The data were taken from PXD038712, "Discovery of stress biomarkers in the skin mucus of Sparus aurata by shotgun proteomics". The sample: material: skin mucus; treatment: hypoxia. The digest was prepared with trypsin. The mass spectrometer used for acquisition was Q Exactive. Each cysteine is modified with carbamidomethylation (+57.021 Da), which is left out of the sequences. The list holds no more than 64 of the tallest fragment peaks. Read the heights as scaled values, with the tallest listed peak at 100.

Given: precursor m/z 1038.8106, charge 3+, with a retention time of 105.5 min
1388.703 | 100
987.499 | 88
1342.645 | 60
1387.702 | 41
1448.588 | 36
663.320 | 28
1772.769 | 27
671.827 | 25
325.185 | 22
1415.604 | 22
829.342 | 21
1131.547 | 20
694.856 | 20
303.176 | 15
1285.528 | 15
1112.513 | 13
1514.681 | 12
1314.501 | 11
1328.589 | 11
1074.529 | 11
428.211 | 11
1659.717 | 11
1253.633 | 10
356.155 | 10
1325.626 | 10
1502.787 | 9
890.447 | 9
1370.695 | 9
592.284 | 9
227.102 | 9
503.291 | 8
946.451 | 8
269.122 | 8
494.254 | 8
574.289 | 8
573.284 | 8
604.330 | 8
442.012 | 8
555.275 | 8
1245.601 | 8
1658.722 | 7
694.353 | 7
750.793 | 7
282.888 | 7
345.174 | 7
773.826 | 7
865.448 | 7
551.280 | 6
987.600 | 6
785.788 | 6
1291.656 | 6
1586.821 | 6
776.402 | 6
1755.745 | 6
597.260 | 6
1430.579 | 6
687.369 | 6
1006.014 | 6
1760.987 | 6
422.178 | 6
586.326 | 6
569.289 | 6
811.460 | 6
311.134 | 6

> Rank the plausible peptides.
YLDDQGHPTEEYPLNPNGSPGGIAGLCSR
Estimated probability: 99%
Other candidates: nothing close

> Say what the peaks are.
269.12 internal-PNG | 325.19 internal-PLN | 356.16 internal-PNGS | 422.18 y3 | 494.25 y10(2+) | 592.28 y5 | 663.32 y6 | 671.83 y14(2+) | 776.40 y7 | 829.34 b7 | 890.45 y9 | 987.50 y10 | 1074.53 y11 | 1131.55 y12 | 1245.60 y13 | 1285.53 b11 | 1325.63 y14-17 | 1342.65 y14 | 1430.58 b12-18 | 1448.59 b12 | 1658.72 b14 | 1659.72 b14 isotope | 1755.75 b15-17 | 1772.77 b15

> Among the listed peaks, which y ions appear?
y3, y5, y6, y7, y9, y10, y11, y12, y13 and y14.

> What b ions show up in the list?
b7, b11, b12, b14 and b15.

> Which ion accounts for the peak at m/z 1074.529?
m/z 1074.529 = y11; the last 11 residues (SPGGIAGLCSR), charge 1+.

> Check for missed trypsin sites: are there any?
The peptide contains none.